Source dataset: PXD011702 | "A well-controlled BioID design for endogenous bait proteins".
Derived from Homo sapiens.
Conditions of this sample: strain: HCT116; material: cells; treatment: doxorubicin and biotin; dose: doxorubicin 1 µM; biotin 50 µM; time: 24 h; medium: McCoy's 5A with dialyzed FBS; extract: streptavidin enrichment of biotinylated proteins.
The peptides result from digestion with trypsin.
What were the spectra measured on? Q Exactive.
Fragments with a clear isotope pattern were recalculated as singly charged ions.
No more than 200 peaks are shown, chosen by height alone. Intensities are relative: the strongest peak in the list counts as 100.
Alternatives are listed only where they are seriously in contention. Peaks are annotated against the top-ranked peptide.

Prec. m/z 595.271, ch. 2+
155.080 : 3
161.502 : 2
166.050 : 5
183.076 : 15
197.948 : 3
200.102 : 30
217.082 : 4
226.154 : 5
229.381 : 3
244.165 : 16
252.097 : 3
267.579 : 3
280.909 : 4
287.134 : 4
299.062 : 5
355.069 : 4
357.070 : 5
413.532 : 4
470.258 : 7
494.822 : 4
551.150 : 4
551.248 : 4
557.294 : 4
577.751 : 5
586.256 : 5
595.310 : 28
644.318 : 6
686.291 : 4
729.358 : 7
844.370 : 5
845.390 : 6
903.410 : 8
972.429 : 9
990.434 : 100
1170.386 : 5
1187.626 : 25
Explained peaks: 244.17 y2 +PK, 470.26 y4 +PE, 557.29 y5 +S, 644.32 y6 +S, 903.41 y9 +GSD, 990.43 y10 +S, 200.10 b2 +AQ, 287.13 b3 +S, 226.15 y2-H2O, 972.43 y10-H2O, 183.08 b2-NH3, 586.26 parent-H2O++
Possible identities: {"AQSGSDSSPEPK": "99%"}
Formula: C47H76N14O22 | Theoretical neutral mass: 1188.5259 Da | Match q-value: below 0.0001 | Precursor neutral mass: 1188.527 Da | Residues whose order the peaks leave open: A1-Q2, G4-D6, P9-E10, P11-K12